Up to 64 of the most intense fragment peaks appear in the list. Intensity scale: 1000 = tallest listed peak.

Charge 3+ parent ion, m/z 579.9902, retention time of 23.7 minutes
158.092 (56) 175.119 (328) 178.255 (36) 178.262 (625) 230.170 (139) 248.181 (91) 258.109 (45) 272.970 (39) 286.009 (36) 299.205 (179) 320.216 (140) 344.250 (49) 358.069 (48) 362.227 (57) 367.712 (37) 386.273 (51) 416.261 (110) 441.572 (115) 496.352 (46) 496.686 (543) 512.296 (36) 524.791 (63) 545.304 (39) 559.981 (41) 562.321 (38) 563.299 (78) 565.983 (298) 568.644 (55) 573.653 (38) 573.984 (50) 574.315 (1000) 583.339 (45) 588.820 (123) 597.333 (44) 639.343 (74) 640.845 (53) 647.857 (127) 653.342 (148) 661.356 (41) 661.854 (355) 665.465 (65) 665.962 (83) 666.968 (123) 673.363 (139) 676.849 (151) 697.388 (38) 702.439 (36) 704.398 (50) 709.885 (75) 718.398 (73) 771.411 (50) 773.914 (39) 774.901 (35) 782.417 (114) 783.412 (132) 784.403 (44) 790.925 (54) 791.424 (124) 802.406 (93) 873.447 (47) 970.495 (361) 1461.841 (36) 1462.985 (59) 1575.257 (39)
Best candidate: [+229.1629]-RPREPAEQELQR (high)
Molecular formula: C70[13C]4H125N24[15N]O23
Calculated monoisotopic mass: 1736.9485 Da
Bonds covered: 10 of 11
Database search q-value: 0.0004
Measured neutral mass: 1736.949 Da
Order taken from the database: P2-R3
Matched peaks: y1 175.119; y3 416.261; y4 545.304; y5 673.363; y6 802.406; y7 873.447; y8 970.495; y11++ 676.849; b1 386.273; b3++ 320.216; b8++ 597.333; b9++ 661.854; b10++ 718.398; y1-NH3 158.092; b7-NH3++ 524.791; b8-NH3++ 588.820; b9-NH3++ 653.342; b10-NH3++ 709.885; b11-NH3++ 773.914; prec-H2O+++ 573.984; prec-NH3+++ 574.315; internal-EQ 258.109; tag ion 230.170

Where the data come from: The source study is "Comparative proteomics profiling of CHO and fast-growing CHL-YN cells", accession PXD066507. Source organism: Cricetulus griseus. Sample conditions: tmt channels: CHO-K1-IgG cells, CHL-YN-IgG cells, lung tissue (triplicates); fraction: 23. The digestion used trypsin. Run on Orbitrap Fusion Lumos, fragmented with HCD.